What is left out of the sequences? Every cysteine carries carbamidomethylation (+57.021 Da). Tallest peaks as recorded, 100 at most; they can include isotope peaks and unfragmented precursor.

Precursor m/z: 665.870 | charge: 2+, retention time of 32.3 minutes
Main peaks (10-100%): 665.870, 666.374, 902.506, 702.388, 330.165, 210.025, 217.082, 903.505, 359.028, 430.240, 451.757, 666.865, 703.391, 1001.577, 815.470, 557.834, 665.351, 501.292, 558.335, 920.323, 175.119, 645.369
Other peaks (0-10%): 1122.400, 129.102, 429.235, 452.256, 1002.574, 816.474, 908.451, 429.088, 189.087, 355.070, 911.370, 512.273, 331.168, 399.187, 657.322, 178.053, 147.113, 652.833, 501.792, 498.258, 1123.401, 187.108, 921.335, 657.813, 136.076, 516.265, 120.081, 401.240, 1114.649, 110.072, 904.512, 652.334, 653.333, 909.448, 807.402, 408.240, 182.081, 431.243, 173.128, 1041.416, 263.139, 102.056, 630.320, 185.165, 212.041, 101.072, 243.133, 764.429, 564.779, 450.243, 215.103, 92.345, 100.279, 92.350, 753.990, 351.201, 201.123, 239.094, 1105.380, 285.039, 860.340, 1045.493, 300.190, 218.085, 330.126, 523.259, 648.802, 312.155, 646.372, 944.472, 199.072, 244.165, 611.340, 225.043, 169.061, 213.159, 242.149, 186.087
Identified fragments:
* 665.87 = precursor^2
* 666.37 = precursor^2 13C
* 902.51 = y9
* 702.39 = y7
* 330.17 = b3
* 217.08 = b2
* 903.51 = y9 13C
* 430.24 = y4
* 451.76 = y9^2
* 703.39 = y7 13C
* 1001.58 = y10
* 815.47 = y8
* 557.83 = y11^2
* 501.29 = y10^2
* 558.34 = y11^2 13C
* 175.12 = y1
* 645.37 = y6
* 429.24 = b4
* 452.26 = y9^2 13C
* 1002.57 = y10 13C
* 816.47 = y8 13C
* 189.09 = a2
* 331.17 = b3 13C
* 501.79 = y10^2 13C
* 498.26 = b5-18
* 187.11 = int(VS)
* 516.27 = b5
* 401.24 = a4
* 1114.65 = y11
* 904.51 = y9 13C2
* 408.24 = y8^2
* 431.24 = y4 13C
* 173.13 = int(SI-28)
* 102.06 = imm. E
* 185.17 = int(LV-28)
* 243.13 = int(EL)
* 201.12 = int(SI)
* 300.19 = int(LVS)
* 218.09 = b2 13C
* 312.16 = b3-18
* 646.37 = y6 13C
* 199.07 = b2-18
* 611.34 = b6-18
* 213.16 = int(LV)
Candidate: SELVSIGSKPSAR (confidence 99%)
Modifications: none
Formula: C56H99N17O20
Bonds covered: 8 of 12
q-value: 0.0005
Neutral mass: 1329.725 Da

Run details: Species sampled: Homo sapiens. Conditions of this sample: material: nasal mucosa tissue; clinical group: chronic rhinosinusitis. Peptides were generated by digestion with trypsin. The measurements used Q Exactive HF as the mass spectrometer and HCD for fragmentation.